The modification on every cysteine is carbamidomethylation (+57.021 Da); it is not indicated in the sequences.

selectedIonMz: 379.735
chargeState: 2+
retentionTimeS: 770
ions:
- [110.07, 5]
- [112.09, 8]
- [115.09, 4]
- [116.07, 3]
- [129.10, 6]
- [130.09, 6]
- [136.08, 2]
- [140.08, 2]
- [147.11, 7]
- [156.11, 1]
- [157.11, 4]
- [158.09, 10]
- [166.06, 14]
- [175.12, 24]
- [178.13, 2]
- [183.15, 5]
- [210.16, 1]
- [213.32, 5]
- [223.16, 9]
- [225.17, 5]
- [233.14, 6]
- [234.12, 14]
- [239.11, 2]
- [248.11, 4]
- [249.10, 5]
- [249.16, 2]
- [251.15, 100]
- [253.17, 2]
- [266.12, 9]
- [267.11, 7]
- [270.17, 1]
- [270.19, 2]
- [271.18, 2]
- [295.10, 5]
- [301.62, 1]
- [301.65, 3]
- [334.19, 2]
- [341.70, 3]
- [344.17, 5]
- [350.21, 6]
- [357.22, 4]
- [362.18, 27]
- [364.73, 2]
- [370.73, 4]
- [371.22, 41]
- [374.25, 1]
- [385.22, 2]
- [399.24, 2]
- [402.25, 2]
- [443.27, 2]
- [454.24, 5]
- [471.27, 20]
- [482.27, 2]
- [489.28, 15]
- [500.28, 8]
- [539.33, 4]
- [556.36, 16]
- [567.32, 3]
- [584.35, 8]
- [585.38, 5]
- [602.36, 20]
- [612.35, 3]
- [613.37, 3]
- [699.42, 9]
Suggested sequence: RAVSGIR (70%); alternatively LRGSGIR (10%)
Neutral mass: 757.455 Da
What each peak is (top candidate):
112.09: immonium R-NH3
157.11: y_1-H2O
158.09: y_1-NH3
175.12: y_1
270.19: y_2-H2O
271.18: y_2-NH3
370.73: prec-H2O 2+
371.22: prec-NH3 2+
443.27: a_5
454.24: b_5-NH3
471.27: b_5
556.36: a_6
567.32: b_6-NH3
584.35: b_6
602.36: y_6

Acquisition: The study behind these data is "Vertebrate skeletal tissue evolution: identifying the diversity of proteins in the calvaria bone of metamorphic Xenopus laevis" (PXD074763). The sample under study is from Xenopus laevis. Proteins were digested with trypsin. For these measurements the instrument was Q Exactive HF-X and fragmentation was done by HCD.